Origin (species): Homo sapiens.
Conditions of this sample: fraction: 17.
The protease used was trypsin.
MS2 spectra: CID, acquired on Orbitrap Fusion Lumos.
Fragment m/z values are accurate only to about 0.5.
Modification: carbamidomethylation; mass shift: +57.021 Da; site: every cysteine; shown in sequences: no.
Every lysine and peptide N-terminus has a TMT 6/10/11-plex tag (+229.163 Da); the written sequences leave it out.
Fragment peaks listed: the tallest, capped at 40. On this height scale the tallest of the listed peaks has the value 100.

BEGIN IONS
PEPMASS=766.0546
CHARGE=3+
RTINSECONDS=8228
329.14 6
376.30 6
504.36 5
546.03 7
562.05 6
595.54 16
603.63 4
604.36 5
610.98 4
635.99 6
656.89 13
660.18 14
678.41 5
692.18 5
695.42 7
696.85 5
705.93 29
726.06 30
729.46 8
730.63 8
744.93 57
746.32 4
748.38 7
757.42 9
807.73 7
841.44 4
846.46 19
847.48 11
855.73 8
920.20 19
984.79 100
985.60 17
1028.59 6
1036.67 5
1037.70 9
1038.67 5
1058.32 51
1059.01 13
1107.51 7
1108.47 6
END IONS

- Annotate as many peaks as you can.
  329.14 = y2 | 1107.51 = y9 | 603.63 = y10++ | 726.06 = y12++ | 604.36 = b3 | 846.46 = b5 | 595.54 = b8++ | 855.73 = b13++ | 920.20 = b14++ | 984.79 = b15++ | 1058.32 = b16++ | 847.48 = b5 13C

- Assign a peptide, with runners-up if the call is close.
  {"NFLIEPFVPHSQAEEFY": "high"}

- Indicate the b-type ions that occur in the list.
  b3, b5, b8, b13, b14, b15 and b16.

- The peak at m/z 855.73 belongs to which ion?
  The ion at m/z 855.73 is b13++, corresponding to the first 13 residues (NFLIEPFVPHSQA), charge 2+.

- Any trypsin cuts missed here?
  None.

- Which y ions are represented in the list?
  y2, y9, y10 and y12.